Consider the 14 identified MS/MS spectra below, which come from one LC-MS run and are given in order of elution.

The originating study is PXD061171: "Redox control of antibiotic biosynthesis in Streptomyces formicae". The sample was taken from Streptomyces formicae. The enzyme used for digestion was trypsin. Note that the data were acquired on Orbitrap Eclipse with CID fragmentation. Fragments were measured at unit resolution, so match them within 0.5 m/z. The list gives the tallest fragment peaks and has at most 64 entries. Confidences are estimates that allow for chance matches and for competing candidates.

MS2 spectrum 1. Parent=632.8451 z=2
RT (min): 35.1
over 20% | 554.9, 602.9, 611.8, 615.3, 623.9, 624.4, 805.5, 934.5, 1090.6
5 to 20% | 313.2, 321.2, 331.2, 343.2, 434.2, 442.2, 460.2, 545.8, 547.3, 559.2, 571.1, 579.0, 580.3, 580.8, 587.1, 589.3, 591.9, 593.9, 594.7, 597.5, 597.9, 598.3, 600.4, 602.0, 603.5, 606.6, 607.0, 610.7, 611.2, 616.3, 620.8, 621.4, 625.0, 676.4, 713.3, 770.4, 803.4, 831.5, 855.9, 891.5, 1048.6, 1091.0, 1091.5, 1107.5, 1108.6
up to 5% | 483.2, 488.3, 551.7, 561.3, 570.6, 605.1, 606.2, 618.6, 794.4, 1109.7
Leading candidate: (+304.21)-ELEEERR
Match probability: 0.98
Alternative assignments: -
Mods: a TMTpro tag on the N-terminus | Order not fixed by the main ion series: none
Interpreted peaks: {"331.2": "y_2 +RR", "460.2": "y_3 +E", "589.3": "y_4 +E", "831.5": "y_6 +LE", "434.2": "b_1 +(+304.21)-E", "547.3": "b_2 +L", "676.4": "b_3 +E", "805.5": "b_4 +E", "934.5": "b_5 +E", "1090.6": "b_6 +R", "545.8": "b_6++", "313.2": "y_2-H2O", "442.2": "y_3-H2O", "623.9": "p-H2O++"}

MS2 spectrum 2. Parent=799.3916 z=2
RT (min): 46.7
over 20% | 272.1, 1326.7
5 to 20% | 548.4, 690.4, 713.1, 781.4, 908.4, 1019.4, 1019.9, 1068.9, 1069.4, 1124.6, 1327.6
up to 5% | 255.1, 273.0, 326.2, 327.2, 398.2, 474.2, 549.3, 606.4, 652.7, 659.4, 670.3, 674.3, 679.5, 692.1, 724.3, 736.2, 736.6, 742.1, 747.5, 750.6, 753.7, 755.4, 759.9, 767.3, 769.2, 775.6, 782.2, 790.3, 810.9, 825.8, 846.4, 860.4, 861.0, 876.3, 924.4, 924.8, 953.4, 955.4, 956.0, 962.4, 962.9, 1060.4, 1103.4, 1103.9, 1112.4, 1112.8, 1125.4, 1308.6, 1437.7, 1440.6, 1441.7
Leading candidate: (+304.21)-NGVDGVYDSDPR
Match probability: 0.90
Alternative assignments: -
Mods: a TMTpro tag on the N-terminus | Order not fixed by the main ion series: N1-D4, G5-V6, Y7-D8, S9-D10, P11-R12
Interpreted peaks: {"272.1": "y_2 +PR", "474.2": "y_4 +SD", "908.4": "y_8", "690.4": "b_4", "846.4": "b_6 +GV", "1124.6": "b_8 +YD", "1326.7": "b_10 +SD", "1308.6": "b_10-H2O", "790.3": "p-H2O++", "1125.4": "b_8 isotope", "1327.6": "b_10 isotope"}

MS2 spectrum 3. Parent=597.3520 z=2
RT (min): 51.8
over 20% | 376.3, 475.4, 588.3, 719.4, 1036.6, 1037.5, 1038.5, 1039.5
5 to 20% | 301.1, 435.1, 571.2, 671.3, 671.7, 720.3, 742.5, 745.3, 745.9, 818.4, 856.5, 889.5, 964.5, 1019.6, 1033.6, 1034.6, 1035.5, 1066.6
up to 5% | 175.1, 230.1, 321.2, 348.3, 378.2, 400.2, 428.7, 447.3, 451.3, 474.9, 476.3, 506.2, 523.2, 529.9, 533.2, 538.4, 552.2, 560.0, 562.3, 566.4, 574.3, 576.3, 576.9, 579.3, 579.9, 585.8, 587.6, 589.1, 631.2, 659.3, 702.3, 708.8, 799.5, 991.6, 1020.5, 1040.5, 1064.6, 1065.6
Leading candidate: (+304.21)-AVPVAGGYR
Match probability: 0.99
Alternative assignments: -
Mods: a TMTpro tag on the N-terminus | Order not fixed by the main ion series: P3-V4
Interpreted peaks: {"175.1": "y_1 +R", "523.2": "y_5", "719.4": "y_7 +PV", "818.4": "y_8 +V", "376.3": "b_1 +(+304.21)-A", "475.4": "b_2 +V", "742.5": "b_5 +PVA", "799.5": "b_6 +G", "856.5": "b_7 +G", "1019.6": "b_8 +Y", "321.2": "y_2-NH3", "378.2": "y_3-NH3", "435.1": "y_4-NH3", "506.2": "y_5-NH3", "702.3": "y_7-NH3", "348.3": "a_1", "447.3": "a_2", "991.6": "a_8", "588.3": "p-H2O++", "476.3": "b_2 isotope", "720.3": "y_7 isotope", "1020.5": "b_8 isotope"}

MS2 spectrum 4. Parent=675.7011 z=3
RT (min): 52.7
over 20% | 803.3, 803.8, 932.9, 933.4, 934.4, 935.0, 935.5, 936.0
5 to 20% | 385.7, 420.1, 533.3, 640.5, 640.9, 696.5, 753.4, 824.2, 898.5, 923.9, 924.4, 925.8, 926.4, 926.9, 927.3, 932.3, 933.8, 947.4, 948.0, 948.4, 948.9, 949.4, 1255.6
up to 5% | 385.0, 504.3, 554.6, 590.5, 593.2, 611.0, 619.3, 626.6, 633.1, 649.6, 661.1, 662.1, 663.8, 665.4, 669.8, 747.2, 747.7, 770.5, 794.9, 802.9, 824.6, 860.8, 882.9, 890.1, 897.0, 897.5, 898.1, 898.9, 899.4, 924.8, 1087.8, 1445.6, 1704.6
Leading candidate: (+304.21)-DLYGANSTEYK(+304.21)R
Match probability: 0.90
Alternative assignments: -
Mods: a TMTpro tag on the N-terminus and a TMTpro tag on K11 | Order not fixed by the main ion series: S7-E9, Y10-K11
Interpreted peaks: {"770.5": "y_3 +YK(+304.21)R", "385.7": "y_3++", "1087.8": "y_6 +STE", "665.4": "y_9++ +GAN", "803.8": "y_11++ +LY", "420.1": "b_1 +(+304.21)-D", "533.3": "b_2 +L", "696.5": "b_3 +Y", "753.4": "b_4 +G", "824.6": "b_5 +A", "1255.6": "b_9", "925.8": "b_11++ +YK(+304.21)", "590.5": "y_2-NH3", "504.3": "b_7-H2O++", "619.3": "b_9-H2O++", "669.8": "p-H2O+++"}

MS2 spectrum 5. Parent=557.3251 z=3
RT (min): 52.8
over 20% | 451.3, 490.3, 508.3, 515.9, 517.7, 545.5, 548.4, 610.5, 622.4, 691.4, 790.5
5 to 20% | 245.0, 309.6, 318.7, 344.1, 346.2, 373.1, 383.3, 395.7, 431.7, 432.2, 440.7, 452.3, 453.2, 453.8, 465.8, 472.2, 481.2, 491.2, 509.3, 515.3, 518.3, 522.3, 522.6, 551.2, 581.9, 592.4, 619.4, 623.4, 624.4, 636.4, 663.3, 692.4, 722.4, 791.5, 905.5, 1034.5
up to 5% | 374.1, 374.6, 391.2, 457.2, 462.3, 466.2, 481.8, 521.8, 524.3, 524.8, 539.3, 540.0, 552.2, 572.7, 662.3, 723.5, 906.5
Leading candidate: (+304.21)-STVVVDEQGK(+304.21)
Match probability: 0.99
Alternative assignments: -
Mods: a TMTpro tag on the N-terminus and a TMTpro tag on K10 | Order not fixed by the main ion series: S1-V3
Interpreted peaks: {"451.3": "y_1 +K(+304.21)", "508.3": "y_2 +G", "636.4": "y_3 +Q", "318.7": "y_3++", "383.3": "y_4++ +E", "440.7": "y_5++ +D", "490.3": "y_6++ +V", "540.0": "y_7++ +V", "592.4": "b_3 +(+304.21)-STV", "691.4": "b_4 +V", "790.5": "b_5 +V", "395.7": "b_5++", "905.5": "b_6 +D", "453.2": "b_6++", "1034.5": "b_7 +E", "517.7": "b_7++", "581.9": "b_8++ +Q", "610.5": "b_9++ +G", "619.4": "y_3-NH3", "431.7": "y_5-H2O++", "452.3": "y_1 isotope", "509.3": "y_2 isotope", "692.4": "b_4 isotope", "791.5": "b_5 isotope", "906.5": "b_6 isotope"}

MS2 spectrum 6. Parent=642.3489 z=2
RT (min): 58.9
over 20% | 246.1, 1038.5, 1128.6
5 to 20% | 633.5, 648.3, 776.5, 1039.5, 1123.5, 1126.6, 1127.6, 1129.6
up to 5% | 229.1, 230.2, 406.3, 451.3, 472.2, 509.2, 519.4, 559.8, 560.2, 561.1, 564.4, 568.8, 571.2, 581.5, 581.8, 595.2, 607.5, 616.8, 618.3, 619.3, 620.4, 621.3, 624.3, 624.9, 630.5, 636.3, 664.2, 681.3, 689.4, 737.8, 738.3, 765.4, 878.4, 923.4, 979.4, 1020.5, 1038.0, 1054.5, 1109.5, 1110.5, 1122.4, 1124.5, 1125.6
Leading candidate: (+304.21)-TLEQFDAR
Match probability: 0.99
Alternative assignments: -
Mods: a TMTpro tag on the N-terminus | Order not fixed by the main ion series: none
Interpreted peaks: {"246.1": "y_2 +AR", "636.3": "y_5 +QFD", "878.4": "y_7 +LE", "406.3": "b_1 +(+304.21)-T", "519.4": "b_2 +L", "648.3": "b_3 +E", "776.5": "b_4 +Q", "923.4": "b_5 +F", "1038.5": "b_6 +D", "1109.5": "b_7 +A", "618.3": "y_5-H2O", "620.4": "a_3", "633.5": "p-H2O++", "1039.5": "b_6 isotope", "1110.5": "b_7 isotope"}

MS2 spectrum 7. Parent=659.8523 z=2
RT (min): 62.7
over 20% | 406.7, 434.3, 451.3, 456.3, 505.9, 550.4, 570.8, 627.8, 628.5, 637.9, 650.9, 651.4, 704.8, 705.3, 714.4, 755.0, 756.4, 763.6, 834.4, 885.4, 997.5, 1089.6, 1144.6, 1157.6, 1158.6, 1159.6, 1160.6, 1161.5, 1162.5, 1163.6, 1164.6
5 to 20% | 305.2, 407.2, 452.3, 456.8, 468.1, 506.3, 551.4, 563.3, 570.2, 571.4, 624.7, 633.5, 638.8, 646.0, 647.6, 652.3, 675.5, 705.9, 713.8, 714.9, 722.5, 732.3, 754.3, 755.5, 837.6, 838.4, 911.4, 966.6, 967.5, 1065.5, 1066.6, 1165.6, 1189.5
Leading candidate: (+304.21)-EETVAYFR
Match probability: 0.99
Alternative assignments: -
Mods: a TMTpro tag on the N-terminus | Order not fixed by the main ion series: T3-A5
Interpreted peaks: {"756.4": "y_6", "885.4": "y_7 +E", "434.3": "b_1 +(+304.21)-E", "563.3": "b_2 +E", "834.4": "b_5 +TVA", "997.5": "b_6 +Y", "1144.6": "b_7 +F", "305.2": "y_2-NH3", "650.9": "p-H2O++"}

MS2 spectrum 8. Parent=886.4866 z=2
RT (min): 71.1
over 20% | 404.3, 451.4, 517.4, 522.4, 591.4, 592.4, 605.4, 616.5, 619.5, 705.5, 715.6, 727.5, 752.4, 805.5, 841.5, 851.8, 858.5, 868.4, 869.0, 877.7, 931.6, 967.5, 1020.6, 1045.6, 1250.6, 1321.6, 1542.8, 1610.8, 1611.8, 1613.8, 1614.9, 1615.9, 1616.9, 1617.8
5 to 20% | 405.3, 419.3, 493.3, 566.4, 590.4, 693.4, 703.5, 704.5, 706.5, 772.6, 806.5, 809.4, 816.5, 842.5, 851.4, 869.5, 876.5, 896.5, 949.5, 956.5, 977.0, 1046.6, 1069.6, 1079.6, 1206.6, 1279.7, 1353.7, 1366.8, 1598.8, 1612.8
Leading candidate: (+304.21)-NFGEGSAPWAK(+304.21)
Match probability: 0.99
Alternative assignments: -
Mods: a TMTpro tag on the N-terminus and a TMTpro tag on K11 | Order not fixed by the main ion series: G3-E4, P8-W9
Interpreted peaks: {"451.4": "y_1 +K(+304.21)", "522.4": "y_2 +A", "805.5": "y_4 +PW", "876.5": "y_5 +A", "1020.6": "y_7 +GS", "1206.6": "y_9 +GE", "1353.7": "y_10 +F", "419.3": "b_1 +(+304.21)-N", "566.4": "b_2 +F", "752.4": "b_4 +GE", "809.4": "b_5 +G", "896.5": "b_6 +S", "967.5": "b_7 +A", "1250.6": "b_9 +PW", "1321.6": "b_10 +A", "858.5": "y_5-H2O", "949.5": "b_7-H2O", "877.7": "p-H2O++", "806.5": "y_4 isotope"}

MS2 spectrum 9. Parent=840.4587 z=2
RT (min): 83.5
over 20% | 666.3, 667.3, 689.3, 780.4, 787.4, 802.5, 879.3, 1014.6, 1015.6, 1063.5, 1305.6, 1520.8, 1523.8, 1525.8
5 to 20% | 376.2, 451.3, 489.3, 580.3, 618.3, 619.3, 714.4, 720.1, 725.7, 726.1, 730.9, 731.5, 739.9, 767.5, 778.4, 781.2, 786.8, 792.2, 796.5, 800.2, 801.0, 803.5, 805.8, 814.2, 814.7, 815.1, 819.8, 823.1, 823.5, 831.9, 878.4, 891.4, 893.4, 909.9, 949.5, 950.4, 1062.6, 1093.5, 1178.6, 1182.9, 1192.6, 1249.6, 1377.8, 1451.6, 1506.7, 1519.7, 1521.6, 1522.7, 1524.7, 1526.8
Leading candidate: (+304.21)-ALELAPDYAWAR
Match probability: 0.90
Alternative assignments: -
Mods: a TMTpro tag on the N-terminus | Order not fixed by the main ion series: P6-D7, Y8-R12
Interpreted peaks: {"666.3": "y_5", "878.4": "y_7 +PD", "949.5": "y_8 +A", "1062.6": "y_9 +L", "376.2": "b_1 +(+304.21)-A", "489.3": "b_2 +L", "618.3": "b_3 +E", "731.5": "b_4 +L", "802.5": "b_5 +A", "1014.6": "b_7 +PD", "714.4": "b_4-NH3", "619.3": "b_3 isotope", "803.5": "b_5 isotope"}

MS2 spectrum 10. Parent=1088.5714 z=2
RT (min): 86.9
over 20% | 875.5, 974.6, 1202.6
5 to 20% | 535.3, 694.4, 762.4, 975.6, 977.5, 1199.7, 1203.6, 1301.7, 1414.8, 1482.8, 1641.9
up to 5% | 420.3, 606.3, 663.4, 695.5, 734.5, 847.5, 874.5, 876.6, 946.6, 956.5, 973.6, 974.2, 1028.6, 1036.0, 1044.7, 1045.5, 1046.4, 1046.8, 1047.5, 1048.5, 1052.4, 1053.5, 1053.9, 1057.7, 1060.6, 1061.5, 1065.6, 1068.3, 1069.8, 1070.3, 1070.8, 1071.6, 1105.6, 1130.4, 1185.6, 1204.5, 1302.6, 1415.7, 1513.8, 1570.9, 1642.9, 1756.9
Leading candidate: (+304.21)-DDAGVLVPGAPADYAVWR
Match probability: 0.99
Alternative assignments: -
Mods: a TMTpro tag on the N-terminus | Order not fixed by the main ion series: P11-D13, Y14-R18
Interpreted peaks: {"694.4": "y_5", "977.5": "y_8 +PAD", "1048.5": "y_9 +A", "1105.6": "y_10 +G", "1202.6": "y_11 +P", "1301.7": "y_12 +V", "1414.8": "y_13 +L", "1570.9": "y_15 +GV", "1641.9": "y_16 +A", "1756.9": "y_17 +D", "420.3": "b_1 +(+304.21)-D", "535.3": "b_2 +D", "606.3": "b_3 +A", "663.4": "b_4 +G", "762.4": "b_5 +V", "875.5": "b_6 +L", "974.6": "b_7 +V", "1199.7": "b_10 +PGA", "1482.8": "b_13 +PAD", "956.5": "b_7-H2O", "1053.5": "b_8-H2O", "734.5": "a_5", "946.6": "a_7", "695.5": "y_5 isotope", "876.6": "b_6 isotope", "975.6": "b_7 isotope", "1203.6": "y_11 isotope", "1302.6": "y_12 isotope", "1415.7": "y_13 isotope", "1642.9": "y_16 isotope"}

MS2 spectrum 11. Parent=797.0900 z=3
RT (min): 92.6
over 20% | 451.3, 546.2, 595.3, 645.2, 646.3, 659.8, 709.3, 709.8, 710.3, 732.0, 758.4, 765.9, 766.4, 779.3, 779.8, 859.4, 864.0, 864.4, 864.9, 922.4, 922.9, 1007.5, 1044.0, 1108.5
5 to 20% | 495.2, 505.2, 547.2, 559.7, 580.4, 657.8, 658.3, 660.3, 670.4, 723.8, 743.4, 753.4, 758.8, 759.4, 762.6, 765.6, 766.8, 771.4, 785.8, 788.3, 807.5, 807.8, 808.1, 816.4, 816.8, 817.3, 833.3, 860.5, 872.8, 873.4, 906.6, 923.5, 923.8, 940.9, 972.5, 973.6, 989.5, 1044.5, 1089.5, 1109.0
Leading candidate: (+304.21)-APSAESAAEAEVLTLVNQER
Match probability: 0.90
Alternative assignments: -
Mods: a TMTpro tag on the N-terminus | Order not fixed by the main ion series: P2-A8, E9-A10, N17-R20
Interpreted peaks: {"546.2": "y_4", "645.2": "y_5 +V", "758.4": "y_6 +L", "859.4": "y_7 +T", "972.5": "y_8 +L", "1007.5": "y_19++", "989.5": "b_8", "595.3": "b_10++ +EA", "659.8": "b_11++ +E", "709.3": "b_12++ +V", "765.9": "b_13++ +L", "816.4": "b_14++ +T", "872.8": "b_15++ +L", "922.9": "b_16++ +V", "864.0": "b_15-H2O++", "547.2": "y_4 isotope", "646.3": "y_5 isotope", "860.5": "y_7 isotope", "973.6": "y_8 isotope"}

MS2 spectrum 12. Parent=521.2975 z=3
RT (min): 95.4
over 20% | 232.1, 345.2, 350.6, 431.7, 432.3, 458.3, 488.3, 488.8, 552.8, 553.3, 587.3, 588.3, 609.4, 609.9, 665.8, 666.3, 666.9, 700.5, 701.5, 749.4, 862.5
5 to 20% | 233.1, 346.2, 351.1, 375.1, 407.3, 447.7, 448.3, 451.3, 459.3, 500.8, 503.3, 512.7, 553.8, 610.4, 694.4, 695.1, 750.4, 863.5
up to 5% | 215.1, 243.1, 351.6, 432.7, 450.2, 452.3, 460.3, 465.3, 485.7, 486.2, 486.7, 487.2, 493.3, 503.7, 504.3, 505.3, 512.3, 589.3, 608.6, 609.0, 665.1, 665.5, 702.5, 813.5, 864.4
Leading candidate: (+304.21)-AEDEIIELLGR
Match probability: 0.99
Alternative assignments: -
Mods: a TMTpro tag on the N-terminus | Order not fixed by the main ion series: A1-E4
Interpreted peaks: {"232.1": "y_2 +GR", "345.2": "y_3 +L", "458.3": "y_4 +L", "587.3": "y_5 +E", "700.5": "y_6 +I", "350.6": "y_6++", "813.5": "y_7 +I", "407.3": "y_7++", "749.4": "b_4", "862.5": "b_5 +I", "431.7": "b_5++", "488.3": "b_6++ +I", "553.3": "b_7++ +E", "609.4": "b_8++ +L", "666.3": "b_9++ +L", "694.4": "b_10++ +G", "215.1": "y_2-NH3", "750.4": "b_4 isotope", "863.5": "b_5 isotope"}

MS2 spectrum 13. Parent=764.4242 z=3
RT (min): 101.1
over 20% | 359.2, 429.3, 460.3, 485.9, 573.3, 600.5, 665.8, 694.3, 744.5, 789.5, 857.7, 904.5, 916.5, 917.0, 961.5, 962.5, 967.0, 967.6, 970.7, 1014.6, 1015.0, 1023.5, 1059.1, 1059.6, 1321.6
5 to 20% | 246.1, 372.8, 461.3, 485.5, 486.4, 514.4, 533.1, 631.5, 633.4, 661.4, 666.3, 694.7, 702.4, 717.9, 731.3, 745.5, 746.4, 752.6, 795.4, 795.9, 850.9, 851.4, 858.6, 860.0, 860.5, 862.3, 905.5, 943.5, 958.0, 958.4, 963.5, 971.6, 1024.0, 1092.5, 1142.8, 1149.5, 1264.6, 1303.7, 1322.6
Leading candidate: (+304.21)-NVILLIGDGMGDSEITLAR
Match probability: 0.99
Alternative assignments: -
Mods: a TMTpro tag on the N-terminus | Order not fixed by the main ion series: N1-I3
Interpreted peaks: {"246.1": "y_2 +AR", "359.2": "y_3 +L", "460.3": "y_4 +T", "573.3": "y_5 +I", "702.4": "y_6 +E", "789.5": "y_7 +S", "904.5": "y_8 +D", "961.5": "y_9 +G", "1092.5": "y_10 +M", "1149.5": "y_11 +G", "1264.6": "y_12 +D", "1321.6": "y_13 +G", "661.4": "y_13++", "717.9": "y_14++ +I", "631.5": "b_3 +(+304.21)-NVI", "744.5": "b_4 +L", "372.8": "b_4++", "857.7": "b_5 +L", "429.3": "b_5++", "970.7": "b_6 +I", "485.9": "b_6++", "514.4": "b_7++ +G", "1142.8": "b_8 +D", "600.5": "b_9++ +G", "665.8": "b_10++ +M", "694.3": "b_11++ +G", "795.4": "b_13++ +DS", "860.0": "b_14++ +E", "916.5": "b_15++ +I", "967.0": "b_16++ +T", "1023.5": "b_17++ +L", "1059.1": "b_18++ +A", "943.5": "y_9-H2O", "1303.7": "y_13-H2O", "850.9": "b_14-H2O++", "958.0": "b_16-H2O++", "1014.6": "b_17-H2O++", "461.3": "y_4 isotope", "745.5": "b_4 isotope", "858.6": "b_5 isotope", "905.5": "y_8 isotope", "962.5": "y_9 isotope", "971.6": "b_6 isotope", "1322.6": "y_13 isotope"}

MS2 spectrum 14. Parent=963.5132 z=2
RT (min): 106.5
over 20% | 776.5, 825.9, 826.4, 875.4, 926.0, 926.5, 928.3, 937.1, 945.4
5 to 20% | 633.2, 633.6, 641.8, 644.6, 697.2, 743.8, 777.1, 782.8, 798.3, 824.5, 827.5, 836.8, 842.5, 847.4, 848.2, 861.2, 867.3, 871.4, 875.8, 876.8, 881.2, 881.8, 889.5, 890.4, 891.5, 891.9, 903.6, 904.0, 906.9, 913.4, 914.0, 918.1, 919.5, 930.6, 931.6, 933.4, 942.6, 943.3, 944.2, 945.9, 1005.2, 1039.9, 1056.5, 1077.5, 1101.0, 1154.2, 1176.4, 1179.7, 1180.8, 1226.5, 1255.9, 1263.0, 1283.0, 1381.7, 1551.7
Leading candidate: (+304.21)-VWFSDDEVVGLVVTG
Match probability: 0.90
Alternative assignments: -
Mods: a TMTpro tag on the N-terminus | Order not fixed by the main ion series: V1-S4, D5-V9, G10-L11, V12-G15
Interpreted peaks: {"824.5": "b_4", "1381.7": "b_9", "1551.7": "b_11 +GL"}